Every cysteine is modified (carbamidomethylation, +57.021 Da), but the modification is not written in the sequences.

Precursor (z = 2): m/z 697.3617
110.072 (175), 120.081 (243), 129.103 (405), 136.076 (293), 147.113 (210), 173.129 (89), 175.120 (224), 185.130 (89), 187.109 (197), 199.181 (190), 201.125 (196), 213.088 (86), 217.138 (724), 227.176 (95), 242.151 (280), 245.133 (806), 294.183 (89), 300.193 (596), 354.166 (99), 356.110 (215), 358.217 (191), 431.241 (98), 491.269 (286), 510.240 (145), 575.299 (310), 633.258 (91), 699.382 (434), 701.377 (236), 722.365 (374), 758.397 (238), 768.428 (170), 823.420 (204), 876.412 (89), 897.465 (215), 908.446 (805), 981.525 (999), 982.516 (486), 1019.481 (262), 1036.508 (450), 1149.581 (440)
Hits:
1. MLLQWYQHFK (firm, 99%)
PTMs: none
Elemental formula: C68H96N16O14S
Theoretical neutral mass: 1392.7013 Da
Share of listed intensity explained: 56%
Observed mass: 1392.709 Da
Residues the ladder does not order: M1-L2, Y6-Q7
Ions assigned: {"110.072": "H immonium", "120.081": "F immonium", "129.103": "y1-H2O", "136.076": "Y immonium", "147.113": "y1", "199.181": "internal LL-CO", "217.138": "a2", "227.176": "internal LL", "242.151": "internal LQ", "245.133": "b2", "294.183": "y2", "358.217": "b3", "431.241": "y3", "510.240": "y7-NH3 2+", "575.299": "y8 2+", "722.365": "y5", "908.446": "y6", "1019.481": "y7-NH3", "1036.508": "y7", "1149.581": "y8"}

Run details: Sample from Homo sapiens. Cleaved with trypsin. How were the ions fragmented? By HCD.